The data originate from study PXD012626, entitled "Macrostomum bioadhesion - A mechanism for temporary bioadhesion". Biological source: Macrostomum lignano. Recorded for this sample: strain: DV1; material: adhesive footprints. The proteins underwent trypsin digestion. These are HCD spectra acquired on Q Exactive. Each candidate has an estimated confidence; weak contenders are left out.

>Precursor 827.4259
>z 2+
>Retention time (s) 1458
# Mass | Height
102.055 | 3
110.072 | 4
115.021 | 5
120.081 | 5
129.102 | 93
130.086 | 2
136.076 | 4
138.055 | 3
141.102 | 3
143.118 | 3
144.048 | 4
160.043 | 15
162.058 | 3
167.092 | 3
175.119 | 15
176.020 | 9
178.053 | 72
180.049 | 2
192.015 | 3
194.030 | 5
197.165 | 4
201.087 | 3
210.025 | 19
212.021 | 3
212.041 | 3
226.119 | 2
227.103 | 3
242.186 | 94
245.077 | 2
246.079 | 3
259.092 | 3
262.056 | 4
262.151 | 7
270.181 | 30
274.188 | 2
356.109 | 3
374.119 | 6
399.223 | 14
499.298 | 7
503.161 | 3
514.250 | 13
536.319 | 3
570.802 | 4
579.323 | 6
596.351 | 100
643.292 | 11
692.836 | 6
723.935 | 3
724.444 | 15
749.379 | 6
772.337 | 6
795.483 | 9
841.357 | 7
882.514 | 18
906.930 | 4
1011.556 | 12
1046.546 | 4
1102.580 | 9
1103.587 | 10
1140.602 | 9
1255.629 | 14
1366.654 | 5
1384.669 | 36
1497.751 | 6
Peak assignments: 175.119: y1; 274.188: y2; 499.298: y4; 596.351: y5; 724.444: y6; 795.483: y7; 882.514: y8; 1011.556: y9; 1140.602: y10; 570.802: y10 2+; 1255.629: y11; 1384.669: y12; 692.836: y12 2+; 1497.751: y13; 749.379: y13 2+; 270.181: b2; 399.223: b3; 514.250: b4; 643.292: b5; 772.337: b6; 579.323: y5-NH3; 1366.654: y12-H2O; 841.357: b7-H2O; 129.102: a1; 242.186: a2; 226.119: int PQ; 245.077: int ED; 259.092: int EE; 356.109: int EDE-H2O; 374.119: int EDE; 503.161: int EDEE; 102.055: imm. E
Putative IDs:
* (cam)-VIEDEESAKPPQVR (0.85)
Modifications: carbamidomethylation on the N-terminus
Elemental formula: C70H116N20O26
Theoretical neutral mass: 1652.8370 Da
Share of listed intensity explained: 71%
Measured neutral mass: 1652.837 Da
Residues whose order the peaks leave open: P11-Q12